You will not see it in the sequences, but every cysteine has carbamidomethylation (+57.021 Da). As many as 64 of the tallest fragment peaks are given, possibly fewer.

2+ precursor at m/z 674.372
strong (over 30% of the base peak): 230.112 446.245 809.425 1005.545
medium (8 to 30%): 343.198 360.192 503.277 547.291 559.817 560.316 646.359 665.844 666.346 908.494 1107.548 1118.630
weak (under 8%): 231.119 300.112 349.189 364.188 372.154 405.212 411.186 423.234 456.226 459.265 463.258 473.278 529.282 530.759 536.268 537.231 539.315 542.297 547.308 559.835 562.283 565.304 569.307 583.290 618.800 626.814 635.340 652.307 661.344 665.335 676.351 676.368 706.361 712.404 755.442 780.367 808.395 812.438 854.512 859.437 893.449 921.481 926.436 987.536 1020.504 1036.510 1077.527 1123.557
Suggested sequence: TQLPVYVTPMAK
Confidence: 99%
Modifications: none
Monoisotopic mass: 1346.7268 Da
Intensity explained: 71%
Backbone bonds with an ion: 8 of 11
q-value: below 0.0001
Neutral mass: 1346.729 Da
Residues the ladder does not order: T1-Q2, M10-K12
Interpreted peaks: 349.189 y3, 446.245 y4, 547.291 y5, 646.359 y6, 809.425 y7, 405.212 y7²⁺, 908.494 y8, 1005.545 y9, 503.277 y9²⁺, 1118.630 y10, 559.817 y10²⁺, 230.112 b2, 343.198 b3, 539.315 b5, 529.282 y5-H2O, 987.536 y9-H2O, 360.192 int. PVY, 364.188 int. YVT, 463.258 int. VYVT, 473.278 int. LPVY, 560.316 y10²⁺ isotope

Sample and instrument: The sample originates from Adineta vaga. Conditions of this sample: material: whole animal soluble protein extract. Proteins were cut into peptides with trypsin. Instrument used: timsTOF Pro.